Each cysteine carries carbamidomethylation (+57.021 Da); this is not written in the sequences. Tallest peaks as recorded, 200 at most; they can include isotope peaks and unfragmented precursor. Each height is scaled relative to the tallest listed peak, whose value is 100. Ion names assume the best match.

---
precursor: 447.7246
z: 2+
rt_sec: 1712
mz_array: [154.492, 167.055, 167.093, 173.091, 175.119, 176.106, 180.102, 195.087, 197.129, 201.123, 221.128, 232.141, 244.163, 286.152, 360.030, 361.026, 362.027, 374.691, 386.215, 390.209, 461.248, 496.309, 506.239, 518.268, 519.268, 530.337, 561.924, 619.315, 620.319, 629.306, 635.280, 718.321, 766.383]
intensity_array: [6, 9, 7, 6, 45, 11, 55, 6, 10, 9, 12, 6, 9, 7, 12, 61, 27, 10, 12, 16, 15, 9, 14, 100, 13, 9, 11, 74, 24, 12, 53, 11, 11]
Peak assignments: 175.119 y1; 232.141 y2; 390.209 y4; 461.248 y5; 518.268 y6; 619.315 y7; 766.383 y8; 286.152 y3-NH3; 374.691 y8-H2O^2+; 519.268 y6 isotope; 620.319 y7 isotope
Shortlist:
* GAFTGASAGR [99%]
Calculated monoisotopic mass: 893.4355 Da
Error: -1.0 ppm
Explained intensity: 46%
Cleavages seen: 7 of 9
From protein: Alginate biosynthesis transcriptional regulatory protein AlgB (cbrB, Q9HV73)
Species: Pseudomonas aeruginosa
Order not shown by the fragments: G1-A2, S7-A8

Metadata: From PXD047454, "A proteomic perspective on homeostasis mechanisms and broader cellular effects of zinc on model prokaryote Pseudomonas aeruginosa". The sample material stems from Pseudomonas aeruginosa PAO1. Digestion protease: trypsin. Tandem mass spectra were obtained on Q Exactive.